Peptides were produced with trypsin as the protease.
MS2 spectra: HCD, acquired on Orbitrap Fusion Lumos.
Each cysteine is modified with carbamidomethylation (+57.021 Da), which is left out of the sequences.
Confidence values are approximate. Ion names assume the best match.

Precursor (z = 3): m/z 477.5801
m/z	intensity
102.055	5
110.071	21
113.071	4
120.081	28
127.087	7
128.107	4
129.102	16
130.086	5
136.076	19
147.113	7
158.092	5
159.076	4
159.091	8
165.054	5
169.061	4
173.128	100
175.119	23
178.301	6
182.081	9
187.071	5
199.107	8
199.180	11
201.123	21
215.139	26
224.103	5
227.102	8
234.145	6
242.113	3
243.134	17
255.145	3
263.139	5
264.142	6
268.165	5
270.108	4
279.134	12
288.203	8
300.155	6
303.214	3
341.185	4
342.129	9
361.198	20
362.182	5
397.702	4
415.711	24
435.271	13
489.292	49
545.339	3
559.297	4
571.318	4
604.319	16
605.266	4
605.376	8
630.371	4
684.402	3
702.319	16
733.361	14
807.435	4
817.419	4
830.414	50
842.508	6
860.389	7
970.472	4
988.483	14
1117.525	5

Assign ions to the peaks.
147.11 y1 +K, 303.21 y2 +R, 489.29 y3 +W, 604.32 y4 +D, 733.36 y5 +E, 830.41 y6 +P, 415.71 y6(2+), 988.48 y8 +GT, 1117.53 y9 +E, 201.12 b2 +SL, 129.10 y1-H2O, 130.09 y1-NH3, 970.47 y8-H2O, 173.13 a2, 159.08 internal GT, 169.06 internal EG-H2O, 187.07 internal EG, 199.11 internal TP, 215.14 internal LE-CO, 227.10 internal PE, 243.13 internal LE, 300.16 internal LEG, 342.13 internal PED, 102.06 immonium E, 159.09 immonium W

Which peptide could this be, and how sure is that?
SLLEGTPEDWRK
Confidence: 0.99